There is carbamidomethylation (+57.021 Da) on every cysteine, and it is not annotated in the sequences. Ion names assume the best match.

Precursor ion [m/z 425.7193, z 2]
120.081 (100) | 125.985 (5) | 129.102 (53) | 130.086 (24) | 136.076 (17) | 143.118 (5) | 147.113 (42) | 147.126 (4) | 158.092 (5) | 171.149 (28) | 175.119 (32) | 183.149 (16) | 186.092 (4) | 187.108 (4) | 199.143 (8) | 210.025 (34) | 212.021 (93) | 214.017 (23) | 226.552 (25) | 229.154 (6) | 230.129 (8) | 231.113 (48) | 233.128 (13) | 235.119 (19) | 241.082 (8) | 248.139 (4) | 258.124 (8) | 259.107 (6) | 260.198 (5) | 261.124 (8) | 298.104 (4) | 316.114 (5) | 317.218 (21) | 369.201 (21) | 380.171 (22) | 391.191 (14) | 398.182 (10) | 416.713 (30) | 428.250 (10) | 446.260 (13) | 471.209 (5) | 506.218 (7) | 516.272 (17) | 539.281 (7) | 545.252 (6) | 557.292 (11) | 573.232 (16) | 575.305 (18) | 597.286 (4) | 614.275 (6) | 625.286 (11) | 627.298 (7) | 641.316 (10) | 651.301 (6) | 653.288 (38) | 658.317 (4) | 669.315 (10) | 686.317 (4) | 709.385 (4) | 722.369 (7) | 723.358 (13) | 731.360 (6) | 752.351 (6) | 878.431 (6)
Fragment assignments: 120.081 (imm F), 129.102 (y1-H2O), 130.086 (y1-NH3), 147.113 (y1), 248.139 (a2), 258.124 (b2-H2O), 259.107 (b2-NH3), 260.198 (y2), 298.104 (int EEG-H2O), 316.114 (int EEG), 317.218 (y3), 416.713 (p-H2O 2+), 428.250 (y4-H2O), 446.260 (y4), 557.292 (y5-H2O), 573.232 (b5-H2O), 575.305 (y5), 686.317 (b6-H2O), 722.369 (y6)
Assignment: QFEEGLK (prob. 99%)
Formula: C38H59N9O13
Calculated monoisotopic mass: 849.4232 Da
Error: +1.0 ppm
Cleavages seen: 6 of 6
Species: Fervidobacterium pennivorans
Observed mass: 849.424 Da
Specificity: one end was not made by the enzyme

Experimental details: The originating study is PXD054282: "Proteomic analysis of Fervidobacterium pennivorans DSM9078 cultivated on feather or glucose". Sample source (organism): Fervidobacterium pennivorans DSM 9078. Conditions of this sample: strain: DSM 9078; genome: CP003260. Digested with trypsin. Recorded on Orbitrap Exploris 480.